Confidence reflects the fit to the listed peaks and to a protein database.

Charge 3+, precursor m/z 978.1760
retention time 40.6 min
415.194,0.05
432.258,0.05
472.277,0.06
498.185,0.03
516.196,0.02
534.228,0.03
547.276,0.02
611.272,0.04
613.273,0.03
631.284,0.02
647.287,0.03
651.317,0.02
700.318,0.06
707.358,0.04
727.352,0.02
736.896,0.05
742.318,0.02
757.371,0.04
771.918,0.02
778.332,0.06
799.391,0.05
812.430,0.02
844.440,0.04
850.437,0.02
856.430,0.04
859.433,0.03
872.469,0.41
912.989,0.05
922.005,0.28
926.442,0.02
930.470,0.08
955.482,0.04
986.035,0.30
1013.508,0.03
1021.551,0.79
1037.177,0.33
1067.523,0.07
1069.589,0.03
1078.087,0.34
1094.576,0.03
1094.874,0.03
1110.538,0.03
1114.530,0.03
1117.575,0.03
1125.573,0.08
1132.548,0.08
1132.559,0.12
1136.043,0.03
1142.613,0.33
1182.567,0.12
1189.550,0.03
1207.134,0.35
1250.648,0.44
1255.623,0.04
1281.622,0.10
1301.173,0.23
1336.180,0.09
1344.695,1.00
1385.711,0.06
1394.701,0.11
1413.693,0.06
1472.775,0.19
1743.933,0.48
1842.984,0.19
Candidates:
1) MISTSEEIAQVGTISANGDREIGELIAK [highly likely]
Modified residues: none; Chemical formula: C123H210N34O46S; Error: +6.9 ppm; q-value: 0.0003; Neutral mass: 2931.506 Da; Order taken from the database: M1-I2, G12-I14, S15-K28
Fragment ions: 1472.775 y14; 736.896 y14(2+); 1743.933 y17; 872.469 y17(2+); 1842.984 y18; 922.005 y18(2+); 986.035 y19(2+); 1021.551 y20(2+); 1078.087 y21(2+); 1142.613 y22(2+); 1207.134 y23(2+); 1250.648 y24(2+); 1301.173 y25(2+); 1344.695 y26(2+); 778.332 b7; 912.989 y18-H2O(2+); 1069.589 y21-NH3(2+); 1336.180 y26-NH3(2+); 631.284 b6-H2O

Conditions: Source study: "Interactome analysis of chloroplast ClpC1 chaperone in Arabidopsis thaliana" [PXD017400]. Species: Arabidopsis thaliana. Conditions of this sample: material: rosette leaf, StrepTactin affinity eluate. enzyme=trypsin. The experiment used Q Exactive as its mass spectrometer.